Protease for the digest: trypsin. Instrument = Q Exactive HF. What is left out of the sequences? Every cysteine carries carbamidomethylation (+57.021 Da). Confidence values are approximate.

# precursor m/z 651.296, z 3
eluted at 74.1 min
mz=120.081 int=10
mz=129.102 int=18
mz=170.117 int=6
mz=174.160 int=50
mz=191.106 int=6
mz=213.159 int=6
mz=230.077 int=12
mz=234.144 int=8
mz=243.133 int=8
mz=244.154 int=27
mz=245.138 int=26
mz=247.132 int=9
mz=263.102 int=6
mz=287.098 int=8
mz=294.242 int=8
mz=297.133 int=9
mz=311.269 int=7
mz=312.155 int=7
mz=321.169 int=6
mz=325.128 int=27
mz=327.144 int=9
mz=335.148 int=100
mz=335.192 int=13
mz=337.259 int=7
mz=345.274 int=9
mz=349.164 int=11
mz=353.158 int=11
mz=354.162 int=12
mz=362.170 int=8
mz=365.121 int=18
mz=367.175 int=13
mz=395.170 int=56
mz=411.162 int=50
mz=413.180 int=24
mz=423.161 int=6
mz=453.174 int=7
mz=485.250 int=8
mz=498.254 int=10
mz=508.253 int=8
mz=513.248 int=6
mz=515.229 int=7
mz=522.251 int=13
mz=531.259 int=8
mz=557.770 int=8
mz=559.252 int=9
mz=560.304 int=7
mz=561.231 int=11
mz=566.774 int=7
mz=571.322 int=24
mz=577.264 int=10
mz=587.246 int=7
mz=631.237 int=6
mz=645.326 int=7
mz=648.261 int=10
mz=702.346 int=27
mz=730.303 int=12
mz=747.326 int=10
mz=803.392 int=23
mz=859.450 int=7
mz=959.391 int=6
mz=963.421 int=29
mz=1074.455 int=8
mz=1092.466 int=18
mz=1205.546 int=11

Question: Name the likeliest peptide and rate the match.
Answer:
  NDGVDFVLECTGFYTSK (99%)

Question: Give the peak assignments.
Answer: 234.144: y2+ | 335.192: y3+ | 498.254: y4+ | 645.326: y5+ | 702.346: y6+ | 803.392: y7+ | 963.421: y8+ | 1092.466: y9+ | 1205.546: y10+ | 230.077: b2+ | 287.098: b3+ | 648.261: b6+ | 747.326: b7+ | 129.102: y1-H2O+ | 1074.455: y9-H2O+ | 631.237: b6-NH3+ | 730.303: b7-NH3+ | 362.170: VDF internal | 120.081: immonium F

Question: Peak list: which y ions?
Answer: y2, y3, y4, y5, y6, y7, y8, y9 and y10.

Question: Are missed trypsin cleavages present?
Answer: There are none.

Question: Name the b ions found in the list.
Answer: b2, b3, b6 and b7.